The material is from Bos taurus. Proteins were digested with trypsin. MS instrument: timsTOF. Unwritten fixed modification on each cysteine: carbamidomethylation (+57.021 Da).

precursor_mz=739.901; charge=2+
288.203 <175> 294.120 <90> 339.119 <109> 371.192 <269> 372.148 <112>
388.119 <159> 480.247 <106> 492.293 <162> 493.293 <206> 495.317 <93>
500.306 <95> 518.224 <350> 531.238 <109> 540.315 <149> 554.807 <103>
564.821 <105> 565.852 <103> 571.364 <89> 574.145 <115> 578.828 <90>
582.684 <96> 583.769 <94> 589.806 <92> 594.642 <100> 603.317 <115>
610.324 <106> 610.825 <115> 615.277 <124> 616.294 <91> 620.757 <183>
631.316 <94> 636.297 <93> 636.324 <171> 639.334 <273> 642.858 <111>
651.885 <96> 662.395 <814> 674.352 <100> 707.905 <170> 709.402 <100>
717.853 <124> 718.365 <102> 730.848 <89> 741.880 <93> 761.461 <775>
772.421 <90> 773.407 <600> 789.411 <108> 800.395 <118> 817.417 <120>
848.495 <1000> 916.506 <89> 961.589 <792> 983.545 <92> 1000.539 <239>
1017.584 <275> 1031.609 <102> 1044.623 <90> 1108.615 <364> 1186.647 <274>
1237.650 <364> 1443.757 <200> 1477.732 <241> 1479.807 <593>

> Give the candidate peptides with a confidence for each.
1. LQEM[+15.9949]LSVGLGFLR (0.99)

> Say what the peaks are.
288.20 (y2+) | 371.19 (b3+) | 492.29 (y4+) | 518.22 (b4+) | 554.81 (y10++) | 603.32 (a5+) | 610.32 (y11-H2O++) | 610.83 (y11-NH3++) | 631.32 (b5+) | 662.40 (y6+) | 674.35 (y12-H2O++) | 707.91 (prec-CH4SO++) | 761.46 (y7+) | 789.41 (a7+) | 800.40 (b7-NH3+) | 817.42 (b7+) | 848.50 (y8+) | 961.59 (y9+) | 1044.62 (y10-CH4SO+) | 1108.62 (y10+) | 1237.65 (y11+)

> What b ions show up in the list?
b3, b4, b5 and b7.

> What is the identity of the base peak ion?
m/z 848.495 represents y8+, namely the last 8 residues (SVGLGFLR), charge 1+.